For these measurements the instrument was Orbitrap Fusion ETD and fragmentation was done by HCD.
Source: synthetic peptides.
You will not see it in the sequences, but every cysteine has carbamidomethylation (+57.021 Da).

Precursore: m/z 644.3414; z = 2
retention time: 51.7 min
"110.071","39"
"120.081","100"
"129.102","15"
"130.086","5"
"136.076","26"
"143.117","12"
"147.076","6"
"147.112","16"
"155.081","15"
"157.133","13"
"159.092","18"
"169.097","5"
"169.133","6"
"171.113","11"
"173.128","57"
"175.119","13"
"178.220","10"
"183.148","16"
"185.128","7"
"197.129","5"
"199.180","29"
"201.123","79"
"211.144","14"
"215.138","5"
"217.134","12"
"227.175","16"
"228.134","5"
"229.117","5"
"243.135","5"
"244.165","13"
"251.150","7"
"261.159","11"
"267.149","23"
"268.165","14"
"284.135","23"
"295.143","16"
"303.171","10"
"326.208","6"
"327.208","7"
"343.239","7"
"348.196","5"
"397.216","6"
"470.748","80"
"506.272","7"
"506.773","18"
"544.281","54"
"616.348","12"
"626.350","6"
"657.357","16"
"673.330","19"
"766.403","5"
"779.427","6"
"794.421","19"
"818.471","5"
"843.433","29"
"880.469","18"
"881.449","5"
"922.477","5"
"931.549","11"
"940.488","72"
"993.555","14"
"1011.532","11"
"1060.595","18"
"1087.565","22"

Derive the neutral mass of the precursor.
The neutral mass is 1286.668 Da, from (m/z − 1.00728) × 2.

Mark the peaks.
y1+ 147.076
y2+ 284.135
y3+ 397.216
y5+ 673.330
y7+ 843.433
y8+ 940.488
y8++ 470.748
y9+ 1087.565
y9++ 544.281
b2+ 201.123
b3+ 348.196
y8-H2O+ 922.477
a2+ 173.128
GL-CO internal 143.117
PG internal 155.081
GL internal 171.113
EI-CO internal 215.138
EI internal 243.135
IH internal 251.150
IF internal 261.159
PGL internal 268.165
PGLFEI internal 657.357
imm(H) 110.071
imm(F) 120.081

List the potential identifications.
* SIFPGLFEIHQ: 99%

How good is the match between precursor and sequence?
With a calculated m/z of 644.3402, the error comes to +1.8 ppm.

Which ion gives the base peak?
It is imm(F) at m/z 120.081: the immonium ion of phenylalanine.